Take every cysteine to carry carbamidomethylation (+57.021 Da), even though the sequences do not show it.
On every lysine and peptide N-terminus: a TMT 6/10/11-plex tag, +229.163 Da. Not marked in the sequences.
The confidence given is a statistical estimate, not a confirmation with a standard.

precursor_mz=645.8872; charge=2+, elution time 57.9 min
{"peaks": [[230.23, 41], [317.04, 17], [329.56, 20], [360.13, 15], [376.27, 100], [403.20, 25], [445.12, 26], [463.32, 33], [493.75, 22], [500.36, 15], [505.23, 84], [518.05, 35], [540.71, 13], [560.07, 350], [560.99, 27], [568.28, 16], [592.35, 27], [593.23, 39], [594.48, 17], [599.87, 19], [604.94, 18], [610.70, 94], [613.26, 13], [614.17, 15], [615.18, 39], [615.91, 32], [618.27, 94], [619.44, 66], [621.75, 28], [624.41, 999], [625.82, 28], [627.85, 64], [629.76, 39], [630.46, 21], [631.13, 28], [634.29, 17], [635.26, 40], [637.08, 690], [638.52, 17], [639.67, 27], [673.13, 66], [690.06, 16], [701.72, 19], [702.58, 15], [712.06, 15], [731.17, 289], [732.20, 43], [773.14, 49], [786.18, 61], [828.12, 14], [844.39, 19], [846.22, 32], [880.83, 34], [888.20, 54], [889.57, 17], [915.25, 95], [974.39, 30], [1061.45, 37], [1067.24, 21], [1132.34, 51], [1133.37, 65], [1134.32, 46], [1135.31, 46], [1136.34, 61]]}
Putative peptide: SQDIIEK 98%
Molecular formula: C51[13C]8H101N11[15N]2O18
Mass error: +0.1 ppm
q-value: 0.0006
Organism: Mus musculus
Observed mass: 1289.760 Da
Stretches of unproven order: none
Annotation: y1 +K = 376.27 | y2 +E = 505.23 | y3 +I = 618.27 | y4 +I = 731.17 | y5 +D = 846.22 | y6 +Q = 974.39 | b2 +SQ = 445.12 | b3 +D = 560.07 | b4 +I = 673.13 | b5 +I = 786.18 | b6 +E = 915.25 | precursor-18^2+ = 637.08 | b3 isotope = 560.99 | y4 isotope = 732.20

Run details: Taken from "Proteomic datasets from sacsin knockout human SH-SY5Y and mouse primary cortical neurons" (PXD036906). Sample from Mus musculus. The protease used was trypsin. Fragmentation mode: CID. Fragments were measured at unit resolution, so match them within 0.5 m/z.